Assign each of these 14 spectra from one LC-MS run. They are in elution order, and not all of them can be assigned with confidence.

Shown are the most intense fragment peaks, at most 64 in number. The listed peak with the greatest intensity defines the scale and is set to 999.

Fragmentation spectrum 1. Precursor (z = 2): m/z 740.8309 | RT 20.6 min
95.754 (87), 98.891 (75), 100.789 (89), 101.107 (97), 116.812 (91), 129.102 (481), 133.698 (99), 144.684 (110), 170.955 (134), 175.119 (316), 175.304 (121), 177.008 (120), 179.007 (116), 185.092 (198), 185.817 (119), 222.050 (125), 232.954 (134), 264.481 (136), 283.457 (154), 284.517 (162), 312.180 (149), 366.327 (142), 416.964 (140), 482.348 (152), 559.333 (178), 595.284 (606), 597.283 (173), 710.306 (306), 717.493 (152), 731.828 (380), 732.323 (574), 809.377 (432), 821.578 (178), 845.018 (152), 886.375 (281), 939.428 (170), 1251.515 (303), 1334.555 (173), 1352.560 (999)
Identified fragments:
101.107	a_1+
175.119	y_1+
595.284	y_4+
710.306	y_5+
731.828	parent-H2O++
732.323	parent-NH3++
809.377	y_6+
886.375	b_8+
1251.515	y_10+
1334.555	y_11-H2O+
1352.560	y_11+
Peptide call: KTD(-18.01)ESEVDYQER, probability 45% / KTDES(-18.01)EVDYQER, probability 15% / KTDE(-18.01)SEVDYQER, probability 15% / KTDESE(-18.01)VDYQER, probability 15%

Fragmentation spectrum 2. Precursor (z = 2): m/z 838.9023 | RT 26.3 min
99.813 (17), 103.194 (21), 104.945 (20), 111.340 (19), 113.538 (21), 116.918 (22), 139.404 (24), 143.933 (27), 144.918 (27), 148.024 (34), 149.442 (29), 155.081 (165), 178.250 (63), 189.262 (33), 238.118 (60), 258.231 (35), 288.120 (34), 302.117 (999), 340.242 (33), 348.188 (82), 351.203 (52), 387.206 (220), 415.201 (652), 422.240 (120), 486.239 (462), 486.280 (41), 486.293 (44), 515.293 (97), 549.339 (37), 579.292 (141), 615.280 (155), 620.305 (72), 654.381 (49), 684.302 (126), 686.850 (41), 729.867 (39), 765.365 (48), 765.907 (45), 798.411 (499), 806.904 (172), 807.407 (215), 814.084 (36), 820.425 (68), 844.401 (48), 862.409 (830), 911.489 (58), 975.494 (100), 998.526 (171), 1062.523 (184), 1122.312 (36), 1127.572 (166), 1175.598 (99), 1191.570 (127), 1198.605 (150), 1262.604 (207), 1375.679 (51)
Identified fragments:
288.120	int AES
302.117	b_3+
387.206	a_4+
415.201	b_4+
486.239	b_5+
515.293	y_4-CH4SO+
579.292	y_4+
615.280	b_6+
684.302	b_7-H2O+
798.411	y_7-CH4SO+
806.904	parent-CH4SO++
807.407	parent-CH4SO++ isotope
844.401	y_7-H2O+
862.409	y_7+
911.489	y_8-CH4SO+
975.494	y_8+
998.526	y_9-CH4SO+
1062.523	y_9+
1127.572	y_10-CH4SO+
1191.570	y_10+
1198.605	y_11-CH4SO+
1262.604	y_11+
1375.679	y_12+
Peptide call: (+42.01)-AGMLAESIPADM(+15.99)REK, probability 90%
PTMs: acetylation on the N-terminus and oxidation on M12; Monoisotopic mass: 1675.7909 Da; Error: -0.5 ppm; Matched intensity: 79%

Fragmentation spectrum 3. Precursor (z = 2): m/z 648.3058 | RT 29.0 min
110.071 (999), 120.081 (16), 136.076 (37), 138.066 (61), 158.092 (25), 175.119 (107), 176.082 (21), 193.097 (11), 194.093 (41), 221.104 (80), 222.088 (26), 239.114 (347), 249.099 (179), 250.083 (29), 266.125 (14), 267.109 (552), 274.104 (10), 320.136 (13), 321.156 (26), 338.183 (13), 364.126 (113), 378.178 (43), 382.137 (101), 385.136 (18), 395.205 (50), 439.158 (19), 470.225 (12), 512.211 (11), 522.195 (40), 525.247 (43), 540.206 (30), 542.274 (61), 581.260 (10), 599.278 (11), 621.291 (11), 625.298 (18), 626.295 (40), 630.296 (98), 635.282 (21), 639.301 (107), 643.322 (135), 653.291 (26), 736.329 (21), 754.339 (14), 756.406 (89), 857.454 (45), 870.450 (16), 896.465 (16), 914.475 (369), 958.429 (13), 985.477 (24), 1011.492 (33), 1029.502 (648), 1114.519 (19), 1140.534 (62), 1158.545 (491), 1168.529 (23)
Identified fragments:
110.071	H immonium
120.081	F immonium
136.076	Y immonium
158.092	y_1-NH3+
175.119	y_1+
239.114	a_2+
249.099	b_2-H2O+
267.109	b_2+
274.104	int DGT
321.156	y_2-NH3+
338.183	y_2+
364.126	b_3-H2O+
378.178	y_3-NH3+
382.137	b_3+
395.205	y_3+
439.158	b_4+
512.211	a_5+
522.195	b_5-H2O+
525.247	y_4-NH3+
540.206	b_5+
542.274	y_4+
625.298	a_6+
626.295	y_5-NH3+
635.282	b_6-H2O+
639.301	parent-H2O++
643.322	y_5+
653.291	b_6+
736.329	b_7-H2O+
754.339	b_7+
756.406	y_6+
857.454	y_7+
896.465	y_8-H2O+
914.475	y_8+
958.429	b_9+
1011.492	y_9-H2O+
1029.502	y_9+
1140.534	y_10-H2O+
1158.545	y_10+
Peptide call: HEDGTITFGYR, probability 99%
PTMs: none; Monoisotopic mass: 1294.5942 Da; Error: +2.2 ppm; Matched intensity: 90%

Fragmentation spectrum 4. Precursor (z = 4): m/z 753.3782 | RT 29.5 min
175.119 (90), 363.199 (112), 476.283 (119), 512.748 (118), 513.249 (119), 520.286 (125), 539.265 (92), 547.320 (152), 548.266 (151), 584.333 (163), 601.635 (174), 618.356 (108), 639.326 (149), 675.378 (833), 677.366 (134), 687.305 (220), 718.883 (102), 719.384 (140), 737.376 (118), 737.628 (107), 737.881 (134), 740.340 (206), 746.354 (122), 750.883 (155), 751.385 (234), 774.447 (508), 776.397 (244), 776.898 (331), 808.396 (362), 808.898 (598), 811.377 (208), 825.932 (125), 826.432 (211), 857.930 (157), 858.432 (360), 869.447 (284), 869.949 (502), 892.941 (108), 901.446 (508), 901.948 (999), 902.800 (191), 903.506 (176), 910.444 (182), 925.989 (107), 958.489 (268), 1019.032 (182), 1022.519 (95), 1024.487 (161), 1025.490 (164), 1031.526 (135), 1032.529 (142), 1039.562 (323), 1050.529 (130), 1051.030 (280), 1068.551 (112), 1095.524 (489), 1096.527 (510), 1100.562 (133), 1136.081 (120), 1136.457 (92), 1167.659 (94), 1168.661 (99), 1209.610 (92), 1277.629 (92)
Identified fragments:
175.119	y_1+
363.199	y_3+
476.283	y_4+
520.286	y_10++
547.320	y_5+
584.333	y_11++
618.356	y_6+
675.378	y_7+
774.447	y_8+
1039.562	y_10+
1167.659	y_11+
1168.661	y_11+ isotope
Peptide call: ASMPTHVAVGGALSVDMTDKHQVGAALSTR at M+3, probability 90%
PTMs: none; Monoisotopic mass: 3006.5015 Da; Matched intensity: 19%

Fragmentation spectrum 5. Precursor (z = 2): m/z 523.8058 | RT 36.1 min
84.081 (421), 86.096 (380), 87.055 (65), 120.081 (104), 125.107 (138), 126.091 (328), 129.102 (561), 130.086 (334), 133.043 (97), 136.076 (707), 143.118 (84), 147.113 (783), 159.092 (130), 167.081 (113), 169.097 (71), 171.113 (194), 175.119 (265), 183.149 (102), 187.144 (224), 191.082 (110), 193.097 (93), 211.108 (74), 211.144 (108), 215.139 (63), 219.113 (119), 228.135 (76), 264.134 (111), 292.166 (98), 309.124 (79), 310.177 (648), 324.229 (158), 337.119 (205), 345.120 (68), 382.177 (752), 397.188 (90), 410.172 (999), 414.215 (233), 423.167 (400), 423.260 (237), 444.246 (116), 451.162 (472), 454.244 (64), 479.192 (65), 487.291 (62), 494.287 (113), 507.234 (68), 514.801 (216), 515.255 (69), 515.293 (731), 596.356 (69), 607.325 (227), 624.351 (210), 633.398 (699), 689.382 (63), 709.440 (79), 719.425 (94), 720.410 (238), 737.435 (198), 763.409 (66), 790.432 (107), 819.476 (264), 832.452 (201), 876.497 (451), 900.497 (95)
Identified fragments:
84.081	K-NH3 immonium
86.096	L/I immonium
129.102	y_1-H2O+
130.086	y_1-NH3+
136.076	Y immonium
143.118	a_1+
147.113	y_1+
159.092	W immonium
171.113	b_1+
183.149	int PI-CO
211.108	b_2-NH3+
211.144	int PI
228.135	b_2+
292.166	y_2-H2O+
310.177	y_2+
324.229	int PIL
397.188	b_3-NH3+
414.215	b_3+
423.260	y_3+
454.244	int GWPI
487.291	int PILY
514.801	parent-H2O++
515.293	parent-NH3++
596.356	a_5+
607.325	b_5-NH3+
624.351	b_5+
633.398	y_5+
709.440	a_6+
719.425	b_6-H2O+
720.410	b_6-NH3+
737.435	b_6+
819.476	y_6+
876.497	y_7+
900.497	b_7+
Peptide call: (+42.01)-KGWPILYK, probability 90%
PTMs: acetylation on the N-terminus; Monoisotopic mass: 1045.5961 Da; Error: +0.9 ppm; Matched intensity: 61%

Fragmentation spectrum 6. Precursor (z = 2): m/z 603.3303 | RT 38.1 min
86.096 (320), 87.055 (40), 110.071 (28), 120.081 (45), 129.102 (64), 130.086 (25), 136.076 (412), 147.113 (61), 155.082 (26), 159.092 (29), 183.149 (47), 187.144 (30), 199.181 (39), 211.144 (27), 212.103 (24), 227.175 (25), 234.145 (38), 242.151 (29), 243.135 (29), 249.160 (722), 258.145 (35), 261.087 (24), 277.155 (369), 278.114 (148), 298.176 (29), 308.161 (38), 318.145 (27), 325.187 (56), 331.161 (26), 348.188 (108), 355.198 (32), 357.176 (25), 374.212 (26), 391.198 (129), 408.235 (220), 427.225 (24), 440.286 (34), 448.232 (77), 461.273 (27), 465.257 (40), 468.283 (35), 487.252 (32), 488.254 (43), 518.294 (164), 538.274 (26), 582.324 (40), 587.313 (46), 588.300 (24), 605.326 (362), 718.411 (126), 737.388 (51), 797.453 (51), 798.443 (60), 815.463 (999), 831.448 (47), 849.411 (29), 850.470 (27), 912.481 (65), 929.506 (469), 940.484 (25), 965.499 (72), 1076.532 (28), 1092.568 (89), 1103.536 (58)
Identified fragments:
86.096	L/I immonium
87.055	N immonium
129.102	y_1-H2O+
130.086	y_1-NH3+
136.076	Y immonium
147.113	y_1+
183.149	int PL-CO
211.144	int PL
212.103	int NP
234.145	y_2+
249.160	a_2+
258.145	int LSG
277.155	b_2+
278.114	int YN
298.176	int PLS
325.187	int NPL
331.161	y_3-NH3+
348.188	y_3+
355.198	int PLSG
391.198	b_3+
408.235	y_8++
461.273	y_4+
465.257	y_9++
468.283	int PLSGL
488.254	b_4+
518.294	y_5+
538.274	y_10-NH3++
582.324	int PLSGLN
587.313	y_6-H2O+
588.300	y_6-NH3+
605.326	y_6+
718.411	y_7+
797.453	y_8-H2O+
798.443	y_8-NH3+
815.463	y_8+
912.481	y_9-NH3+
929.506	y_9+
1092.568	y_10+
Peptide call: IYNPLSGLNSK, probability 99%
PTMs: none; Monoisotopic mass: 1204.6452 Da; Error: +0.7 ppm; Matched intensity: 86%

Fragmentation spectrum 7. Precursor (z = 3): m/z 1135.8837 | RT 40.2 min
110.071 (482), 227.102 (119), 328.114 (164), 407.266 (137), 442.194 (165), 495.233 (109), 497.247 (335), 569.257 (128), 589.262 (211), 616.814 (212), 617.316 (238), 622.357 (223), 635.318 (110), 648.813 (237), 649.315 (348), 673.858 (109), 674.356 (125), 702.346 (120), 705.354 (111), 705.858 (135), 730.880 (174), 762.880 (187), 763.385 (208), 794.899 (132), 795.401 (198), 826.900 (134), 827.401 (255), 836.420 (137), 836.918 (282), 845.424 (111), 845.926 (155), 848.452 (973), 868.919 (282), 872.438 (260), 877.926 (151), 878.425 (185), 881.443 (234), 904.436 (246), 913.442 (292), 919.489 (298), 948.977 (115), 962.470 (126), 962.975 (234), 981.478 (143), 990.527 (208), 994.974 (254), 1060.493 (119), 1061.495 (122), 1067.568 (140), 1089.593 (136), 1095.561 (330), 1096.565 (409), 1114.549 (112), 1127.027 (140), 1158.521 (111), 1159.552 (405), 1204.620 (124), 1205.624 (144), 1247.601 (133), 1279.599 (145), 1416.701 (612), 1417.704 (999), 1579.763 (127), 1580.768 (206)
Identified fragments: -
Peptide call: none found

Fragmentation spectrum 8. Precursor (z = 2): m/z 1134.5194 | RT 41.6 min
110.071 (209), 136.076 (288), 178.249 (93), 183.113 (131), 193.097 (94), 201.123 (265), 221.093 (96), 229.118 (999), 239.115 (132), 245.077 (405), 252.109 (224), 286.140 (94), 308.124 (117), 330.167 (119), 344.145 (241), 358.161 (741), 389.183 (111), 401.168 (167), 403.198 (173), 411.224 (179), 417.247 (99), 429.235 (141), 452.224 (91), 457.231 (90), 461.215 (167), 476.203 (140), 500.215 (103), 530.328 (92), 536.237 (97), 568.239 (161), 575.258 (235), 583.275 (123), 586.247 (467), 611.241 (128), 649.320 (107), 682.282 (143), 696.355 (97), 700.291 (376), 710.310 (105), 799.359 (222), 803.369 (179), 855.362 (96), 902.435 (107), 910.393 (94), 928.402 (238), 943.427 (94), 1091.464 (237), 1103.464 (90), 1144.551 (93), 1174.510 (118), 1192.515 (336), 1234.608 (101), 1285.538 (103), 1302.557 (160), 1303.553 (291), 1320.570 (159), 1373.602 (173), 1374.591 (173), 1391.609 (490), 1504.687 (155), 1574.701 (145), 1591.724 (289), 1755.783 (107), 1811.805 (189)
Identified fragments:
110.071	H immonium
136.076	Y immonium
193.097	int GY-CO
201.123	a_2+
221.093	int GY
229.118	b_2+
239.115	int HT
245.077	int DE
252.109	int NH
286.140	int EVG
308.124	int GYS
330.167	a_3+
344.145	int DEV
358.161	b_3+
401.168	int DEVG
429.235	a_4+
452.224	int VNHT
457.231	b_4+
568.239	y_5-H2O+
586.247	y_5+
682.282	y_6-H2O+
700.291	y_6+
799.359	y_7+
910.393	y_8-H2O+
928.402	y_8+
1091.464	y_9+
1174.510	y_10-H2O+
1192.515	y_10+
1302.557	y_11-H2O+
1303.553	y_11-NH3+
1320.570	y_11+
1373.602	y_12-H2O+
1374.591	y_12-NH3+
1391.609	y_12+
1504.687	y_13+
1574.701	y_14-NH3+
1591.724	y_14+
1811.805	y_16+
Peptide call: LDEVGYSIAQTYEVNHTEEA, probability 99%
PTMs: none; Monoisotopic mass: 2267.0230 Da; Error: +0.6 ppm; Matched intensity: 74%

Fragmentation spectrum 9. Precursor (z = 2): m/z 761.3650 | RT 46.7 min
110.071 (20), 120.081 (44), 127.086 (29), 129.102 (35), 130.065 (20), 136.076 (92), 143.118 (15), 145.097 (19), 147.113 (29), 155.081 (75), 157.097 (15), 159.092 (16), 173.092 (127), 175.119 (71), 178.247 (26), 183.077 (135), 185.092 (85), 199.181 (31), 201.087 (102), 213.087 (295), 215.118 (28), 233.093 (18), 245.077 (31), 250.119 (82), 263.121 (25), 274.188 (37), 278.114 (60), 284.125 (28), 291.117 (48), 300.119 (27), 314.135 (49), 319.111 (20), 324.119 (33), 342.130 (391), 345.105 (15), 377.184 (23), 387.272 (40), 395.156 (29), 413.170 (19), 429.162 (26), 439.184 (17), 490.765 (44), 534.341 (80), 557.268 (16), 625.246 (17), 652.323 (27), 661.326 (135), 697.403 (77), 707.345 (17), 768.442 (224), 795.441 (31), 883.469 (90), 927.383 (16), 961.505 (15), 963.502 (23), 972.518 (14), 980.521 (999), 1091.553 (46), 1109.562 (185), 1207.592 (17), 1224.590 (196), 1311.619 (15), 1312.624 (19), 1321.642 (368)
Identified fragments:
120.081	F immonium
136.076	Y immonium
157.097	int SP-CO
173.092	a_2+
175.119	y_1+
183.077	b_2-H2O+
185.092	int SP
201.087	b_2+
213.087	int PD
245.077	int DE
274.188	y_2+
284.125	int PDA
300.119	int SPD
324.119	int PDE-H2O
342.130	int PDE
387.272	y_3+
395.156	b_4-H2O+
413.170	b_4+
429.162	int SPDE
439.184	int PDEP
490.765	y_8++
534.341	y_4+
625.246	int PDEPDA
652.323	y_11-H2O++
661.326	y_11++
697.403	y_5+
707.345	int PDAYFL
768.442	y_6+
883.469	y_7+
963.502	y_8-NH3+
980.521	y_8+
1091.553	y_9-H2O+
1109.562	y_9+
1224.590	y_10+
1321.642	y_11+
Peptide call: (+42.01)-ASPDEPDAYFLVR, probability 80%

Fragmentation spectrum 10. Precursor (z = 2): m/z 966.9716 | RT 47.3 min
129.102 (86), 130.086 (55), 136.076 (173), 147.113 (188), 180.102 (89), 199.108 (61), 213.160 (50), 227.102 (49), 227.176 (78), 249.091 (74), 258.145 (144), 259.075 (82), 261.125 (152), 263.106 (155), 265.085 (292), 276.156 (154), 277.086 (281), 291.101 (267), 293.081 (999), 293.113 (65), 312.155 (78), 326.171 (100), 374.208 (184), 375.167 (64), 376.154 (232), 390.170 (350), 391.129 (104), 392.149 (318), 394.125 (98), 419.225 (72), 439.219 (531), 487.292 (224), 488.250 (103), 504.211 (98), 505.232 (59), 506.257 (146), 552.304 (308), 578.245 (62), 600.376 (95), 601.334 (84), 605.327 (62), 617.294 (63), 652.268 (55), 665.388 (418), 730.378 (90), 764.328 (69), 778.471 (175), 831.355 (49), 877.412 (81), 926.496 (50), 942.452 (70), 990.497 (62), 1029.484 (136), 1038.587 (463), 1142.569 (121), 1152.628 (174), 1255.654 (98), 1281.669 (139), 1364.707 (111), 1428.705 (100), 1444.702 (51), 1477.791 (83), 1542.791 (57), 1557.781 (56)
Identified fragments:
129.102	y_1-H2O+
130.086	y_1-NH3+
136.076	Y immonium
147.113	y_1+
213.160	int VL
227.176	int IL
249.091	int M(+15.99)E-CO
258.145	y_2-H2O+
259.075	int M(+15.99)E-H2O
261.125	int LM(+15.99)
265.085	a_2+
276.156	y_2+
277.086	int M(+15.99)E
293.081	b_2+
293.113	int YE
374.208	int PYI
375.167	int NPY
390.170	int LM(+15.99)E
391.129	int M(+15.99)EN
392.149	b_3+
439.219	y_3+
487.292	int PYIL
488.250	int NPYI
504.211	int LM(+15.99)EN
505.232	b_4+
552.304	y_4+
600.376	int PYILI
652.268	b_5+
665.388	y_5+
778.471	y_6+
831.355	b_7-CH4SO+
1038.587	y_8+
1152.628	y_9+
1281.669	y_10+
1364.707	y_11-CH4SO+
1428.705	y_11+
1477.791	y_12-CH4SO+
Peptide call: M(+31.99)EVLM(+15.99)ENPYILIYEK, probability 85%
PTMs: dioxidation on M1 and oxidation on M5; Monoisotopic mass: 1931.9260 Da; Error: +1.3 ppm; Matched intensity: 73%

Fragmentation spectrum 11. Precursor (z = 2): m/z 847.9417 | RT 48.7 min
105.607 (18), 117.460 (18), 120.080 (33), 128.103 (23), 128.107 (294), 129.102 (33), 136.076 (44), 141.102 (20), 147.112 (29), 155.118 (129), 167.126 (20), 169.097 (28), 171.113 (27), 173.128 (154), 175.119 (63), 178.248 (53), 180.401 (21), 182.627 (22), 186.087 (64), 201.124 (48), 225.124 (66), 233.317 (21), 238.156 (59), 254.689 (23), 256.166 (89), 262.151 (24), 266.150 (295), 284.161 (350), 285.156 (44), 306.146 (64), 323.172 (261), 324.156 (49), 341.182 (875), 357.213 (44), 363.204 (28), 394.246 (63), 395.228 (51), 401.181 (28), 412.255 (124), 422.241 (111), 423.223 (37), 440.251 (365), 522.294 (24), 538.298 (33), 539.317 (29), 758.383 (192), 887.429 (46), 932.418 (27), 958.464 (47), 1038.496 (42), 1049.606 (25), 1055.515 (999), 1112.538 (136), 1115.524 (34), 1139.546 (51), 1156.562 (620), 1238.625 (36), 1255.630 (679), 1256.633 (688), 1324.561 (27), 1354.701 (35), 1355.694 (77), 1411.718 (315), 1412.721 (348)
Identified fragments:
128.107	a_1+
136.076	Y immonium
141.102	int PA-CO
169.097	int PA
173.128	int VT-CO
175.119	y_1+
186.087	int QG
201.124	int VT
256.166	a_2+
262.151	y_2+
266.150	b_2-H2O+
284.161	b_2+
285.156	int QGV
323.172	b_3-H2O+
324.156	b_3-NH3+
341.182	b_3+
357.213	int GVVT
412.255	a_4+
422.241	b_4-H2O+
423.223	b_4-NH3+
440.251	b_4+
522.294	b_5-NH3+
538.298	y_4+
539.317	b_5+
758.383	y_6+
887.429	y_7+
958.464	y_8+
1038.496	y_9-NH3+
1055.515	y_9+
1139.546	y_10-NH3+
1156.562	y_10+
1255.630	y_11+
1256.633	y_11+ isotope
1354.701	y_12+
1411.718	y_13+
1412.721	y_13+ isotope
Peptide call: (+42.01)-LQGVVTPAEGYYLSR, probability 70%

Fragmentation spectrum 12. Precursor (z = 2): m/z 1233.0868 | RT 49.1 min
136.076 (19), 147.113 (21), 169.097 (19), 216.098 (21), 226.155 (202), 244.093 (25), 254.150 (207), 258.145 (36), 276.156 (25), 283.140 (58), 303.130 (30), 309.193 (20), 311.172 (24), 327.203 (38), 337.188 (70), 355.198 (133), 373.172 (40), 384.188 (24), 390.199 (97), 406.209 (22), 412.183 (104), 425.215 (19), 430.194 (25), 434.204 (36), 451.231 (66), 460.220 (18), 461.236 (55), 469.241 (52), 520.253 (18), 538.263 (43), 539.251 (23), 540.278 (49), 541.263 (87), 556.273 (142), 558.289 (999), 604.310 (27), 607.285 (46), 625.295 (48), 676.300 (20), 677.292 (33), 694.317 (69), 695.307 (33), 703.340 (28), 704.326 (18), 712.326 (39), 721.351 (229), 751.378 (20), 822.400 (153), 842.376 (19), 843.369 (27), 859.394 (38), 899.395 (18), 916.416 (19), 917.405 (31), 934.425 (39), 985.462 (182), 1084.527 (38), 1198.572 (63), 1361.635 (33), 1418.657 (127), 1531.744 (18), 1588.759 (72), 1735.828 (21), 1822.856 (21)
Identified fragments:
136.076	Y immonium
147.113	y_1+
169.097	int PA
216.098	int TN
226.155	a_2+
244.093	int NE
254.150	b_2+
258.145	y_2-H2O+
276.156	y_2+
283.140	int PAN
303.130	int TNS
327.203	a_3+
337.188	b_3-H2O+
355.198	b_3+
373.172	y_3-NH3+
390.199	y_3+
412.183	int PANE
434.204	int GYNV
451.231	b_4-H2O+
461.236	y_4+
469.241	b_4+
538.263	b_5-H2O+
539.251	b_5-NH3+
540.278	y_5-H2O+
541.263	y_5-NH3+
556.273	b_5+
558.289	y_5+
625.295	b_6-H2O+
703.340	y_6-H2O+
704.326	y_6-NH3+
712.326	b_7-H2O+
721.351	y_6+
822.400	y_7+
859.394	b_8-H2O+
916.416	b_9-H2O+
917.405	b_9-NH3+
934.425	b_9+
985.462	y_8+
1084.527	y_9+
1198.572	y_10+
1361.635	y_11+
1418.657	y_12+
1531.744	y_13+
1588.759	y_14+
1735.828	y_15+
1822.856	y_16+
Peptide call: (+26.02)-NLTNSSSFGLGYNVYTYPANEK, probability 85%
PTMs: an acetaldehyde adduct on the N-terminus; Monoisotopic mass: 2464.1547 Da; Error: +1.8 ppm; Matched intensity: 89%

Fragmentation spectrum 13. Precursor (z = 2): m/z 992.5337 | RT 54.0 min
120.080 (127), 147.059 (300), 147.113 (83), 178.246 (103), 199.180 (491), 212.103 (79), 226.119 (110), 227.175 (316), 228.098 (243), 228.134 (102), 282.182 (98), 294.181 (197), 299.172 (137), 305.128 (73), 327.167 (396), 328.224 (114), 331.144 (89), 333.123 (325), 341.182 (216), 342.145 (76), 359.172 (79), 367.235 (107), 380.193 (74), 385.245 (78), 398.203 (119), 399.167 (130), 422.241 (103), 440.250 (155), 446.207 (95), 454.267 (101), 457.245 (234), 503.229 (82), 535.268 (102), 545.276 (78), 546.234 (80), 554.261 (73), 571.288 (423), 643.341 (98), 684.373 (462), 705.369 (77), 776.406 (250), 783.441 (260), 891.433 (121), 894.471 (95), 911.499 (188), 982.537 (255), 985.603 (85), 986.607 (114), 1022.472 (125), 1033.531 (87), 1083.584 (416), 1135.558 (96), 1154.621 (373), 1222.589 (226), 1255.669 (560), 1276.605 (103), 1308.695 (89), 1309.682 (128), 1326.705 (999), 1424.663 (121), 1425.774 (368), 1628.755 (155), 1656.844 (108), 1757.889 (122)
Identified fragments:
120.080	F immonium
147.113	y_1+
199.180	a_2+
227.175	b_2+
228.134	int QV
294.181	y_2+
299.172	int AQV
328.224	b_3+
331.144	int GC(+71.04)V
333.123	int TGC(+71.04)
367.235	b_4-H2O+
385.245	b_4+
446.207	int ITGC(+71.04)
457.245	y_3+
554.261	y_4-NH3+
571.288	y_4+
684.373	y_5+
783.441	y_6+
894.471	y_7-NH3+
911.499	y_7+
982.537	y_8+
1083.584	y_9+
1154.621	y_10+
1255.669	y_11+
1308.695	y_12-H2O+
1309.682	y_12-NH3+
1326.705	y_12+
1425.774	y_13+
1656.844	y_15+
1757.889	y_16+
Peptide call: LITGC(+71.04)VATATAQVLNYFK, probability 90%
PTMs: propionamide on C5; Monoisotopic mass: 1983.0499 Da; Error: +1.5 ppm; Matched intensity: 62%

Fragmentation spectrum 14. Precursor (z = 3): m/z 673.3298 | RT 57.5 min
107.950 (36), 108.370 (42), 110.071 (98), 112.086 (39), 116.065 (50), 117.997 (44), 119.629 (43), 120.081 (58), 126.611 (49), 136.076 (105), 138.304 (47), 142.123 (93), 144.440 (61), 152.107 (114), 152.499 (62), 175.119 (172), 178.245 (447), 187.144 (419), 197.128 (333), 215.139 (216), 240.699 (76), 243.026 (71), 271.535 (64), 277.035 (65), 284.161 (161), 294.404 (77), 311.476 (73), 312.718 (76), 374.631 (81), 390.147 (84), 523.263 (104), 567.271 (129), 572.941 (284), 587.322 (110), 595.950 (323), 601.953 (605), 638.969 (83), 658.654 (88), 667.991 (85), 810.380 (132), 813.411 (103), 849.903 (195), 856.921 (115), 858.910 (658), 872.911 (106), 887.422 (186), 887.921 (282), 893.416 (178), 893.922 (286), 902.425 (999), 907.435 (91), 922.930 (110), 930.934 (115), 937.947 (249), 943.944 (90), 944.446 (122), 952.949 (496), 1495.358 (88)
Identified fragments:
112.086	R-NH3 immonium
120.081	F immonium
175.119	y_1+
187.144	a_2+
197.128	b_2-H2O+
215.139	b_2+
284.161	b_3-H2O+
523.263	y_4+
572.941	y_14+++
601.953	y_15+++
810.380	y_13++
849.903	y_14-H2O++
858.910	y_14++
893.416	y_15-H2O++
893.922	y_15-H2O++ isotope
902.425	y_15++
943.944	y_16-H2O++
944.446	y_16-H2O++ isotope
952.949	y_16++
Peptide call: LTSPSLPIFLIC(+57.02)DSFNR and a calcium ion in place of two protons (+37.947 Da), position not fixed by the fragments, probability 40%

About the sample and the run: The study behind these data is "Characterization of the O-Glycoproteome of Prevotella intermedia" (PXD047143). The sample under study is from Prevotella intermedia ATCC 25611 = DSM 20706. Sample details: strain: ATCC 25611. Enzymatic digestion was performed using trypsin. Instrument for these spectra: Orbitrap Fusion Lumos.